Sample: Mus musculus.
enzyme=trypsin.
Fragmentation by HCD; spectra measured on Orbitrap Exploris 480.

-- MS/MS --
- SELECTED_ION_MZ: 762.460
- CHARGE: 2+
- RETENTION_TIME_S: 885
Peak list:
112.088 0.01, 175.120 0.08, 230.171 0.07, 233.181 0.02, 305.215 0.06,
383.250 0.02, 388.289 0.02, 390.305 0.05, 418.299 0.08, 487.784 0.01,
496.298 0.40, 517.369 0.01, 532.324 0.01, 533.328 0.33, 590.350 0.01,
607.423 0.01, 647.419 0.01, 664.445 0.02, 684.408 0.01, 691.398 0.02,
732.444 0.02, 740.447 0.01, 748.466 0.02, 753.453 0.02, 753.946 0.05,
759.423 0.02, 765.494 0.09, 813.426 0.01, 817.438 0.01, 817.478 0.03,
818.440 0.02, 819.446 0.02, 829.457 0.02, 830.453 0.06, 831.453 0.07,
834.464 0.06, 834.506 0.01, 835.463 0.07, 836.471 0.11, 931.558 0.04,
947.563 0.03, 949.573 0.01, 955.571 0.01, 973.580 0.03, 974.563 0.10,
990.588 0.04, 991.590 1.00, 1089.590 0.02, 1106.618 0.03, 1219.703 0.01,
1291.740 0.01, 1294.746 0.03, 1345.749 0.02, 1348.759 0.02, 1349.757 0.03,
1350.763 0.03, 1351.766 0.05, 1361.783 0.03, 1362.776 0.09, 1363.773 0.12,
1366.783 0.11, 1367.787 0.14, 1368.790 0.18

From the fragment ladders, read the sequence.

For precursor m/z 762.460 and charge 2+: neutral mass 1522.905 Da.

Start at 19.018 (water plus a proton) and follow the y series from the C-terminus:
y1 175.120: +156.102 = R
y2 607.423: +432.303 = K(+304.21)
y3 664.445: +57.022 = G
y4 765.494: +101.049 = T
y6 991.590: +226.096 = a gap that may be E + P (this step gives no order)
y7 1106.618: +115.028 = D
Remaining mass between the last y ion and MH+: 417.29 = L/I with the terminal +304.21

From a start of one proton (1.007), the b ions read from the N-terminal end:
b1 418.299: +417.292 = L/I with the terminal +304.21
b2 533.328: +115.029 = D
b4 759.423: +226.095 = a gap that may be E + P (this step gives no order)

Together the steps give [+304.2071]-LD{226.095}TGK[+304.2071]R, with each open stretch written as its mass. L = Leu or Ile.

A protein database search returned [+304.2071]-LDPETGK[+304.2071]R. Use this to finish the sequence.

226.095 = PE (calculated 226.095)
The whole peptide comes to 1522.896 Da, against 1522.905 measured.

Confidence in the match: 0.99
Interpreted peaks: y6 991.590 | y6(2+) 496.298 | b2 533.328 | y6-NH3 974.563 | y4 765.494 | b1 418.299 | y1 175.120 | cleaved tag 305.215 | parent-NH3(2+) 753.946 | a1 390.305 | y6-H2O 973.580 | y7 1106.618 | internal PETGK[+304.2071] 817.478 | y4(2+) 383.250 | b4 759.423 | y3 664.445 | y7-NH3 1089.590 | y4-NH3 748.466 | parent-H2O(2+) 753.453 | y3-NH3 647.419 | immonium R-NH3 112.088 | y6-NH3(2+) 487.784 | y2 607.423